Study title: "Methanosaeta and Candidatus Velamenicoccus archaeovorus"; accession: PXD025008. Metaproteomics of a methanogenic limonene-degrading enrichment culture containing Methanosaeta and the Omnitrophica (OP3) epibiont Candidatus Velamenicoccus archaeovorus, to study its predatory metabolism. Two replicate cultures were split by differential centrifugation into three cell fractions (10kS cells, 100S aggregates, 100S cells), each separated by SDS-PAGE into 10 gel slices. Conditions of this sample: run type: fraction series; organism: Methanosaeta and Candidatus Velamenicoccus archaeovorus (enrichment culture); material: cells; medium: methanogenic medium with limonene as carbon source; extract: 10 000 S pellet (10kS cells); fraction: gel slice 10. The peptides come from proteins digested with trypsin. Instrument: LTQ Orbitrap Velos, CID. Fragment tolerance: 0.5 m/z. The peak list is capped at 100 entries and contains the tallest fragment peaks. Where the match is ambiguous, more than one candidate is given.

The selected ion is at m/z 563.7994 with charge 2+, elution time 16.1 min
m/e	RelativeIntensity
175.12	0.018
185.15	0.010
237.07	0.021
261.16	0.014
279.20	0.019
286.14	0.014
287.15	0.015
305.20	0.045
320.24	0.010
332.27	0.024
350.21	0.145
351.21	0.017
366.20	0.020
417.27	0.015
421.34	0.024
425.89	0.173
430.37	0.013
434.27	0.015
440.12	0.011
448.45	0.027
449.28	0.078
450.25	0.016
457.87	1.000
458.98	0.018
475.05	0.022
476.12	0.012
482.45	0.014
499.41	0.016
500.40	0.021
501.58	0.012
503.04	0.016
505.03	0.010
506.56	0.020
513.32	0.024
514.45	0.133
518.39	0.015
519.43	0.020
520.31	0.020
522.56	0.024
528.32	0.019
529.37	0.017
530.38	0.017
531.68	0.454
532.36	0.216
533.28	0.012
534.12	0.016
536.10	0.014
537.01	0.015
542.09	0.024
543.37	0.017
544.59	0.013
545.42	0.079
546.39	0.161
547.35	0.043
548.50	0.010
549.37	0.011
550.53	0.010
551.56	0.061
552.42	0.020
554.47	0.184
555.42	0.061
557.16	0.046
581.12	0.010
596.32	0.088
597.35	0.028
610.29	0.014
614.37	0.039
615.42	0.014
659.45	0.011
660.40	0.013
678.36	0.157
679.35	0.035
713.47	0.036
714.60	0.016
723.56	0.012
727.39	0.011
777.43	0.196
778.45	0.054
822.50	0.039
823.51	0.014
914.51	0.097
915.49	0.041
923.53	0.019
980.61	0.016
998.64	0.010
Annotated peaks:
305.20  y3
678.36  y6
777.43  y7
914.51  y8
457.87  y8(2+)
514.45  y9(2+)
350.21  b3
449.28  b4
596.32  b5
822.50  b7
513.32  y5-H2O
332.27  b3-H2O
421.34  a4
351.21  b3 M+1
450.25  b4 M+1
597.35  b5 M+1
679.35  y6 M+1
778.45  y7 M+1
823.51  b7 M+1
915.49  y8 M+1
Proposed peptides:
1. VLHVM[Oxidation]PETGK (0.99)
Modifications: oxidation on M5 | Formula: C49H83N13O15S | Precursor mass error: -0.9 ppm | Intensity explained: 49% | Bonds covered: 6 of 9 | Measured neutral mass: 1125.584 Da | Order not shown by the fragments: P6-E7, T8-K10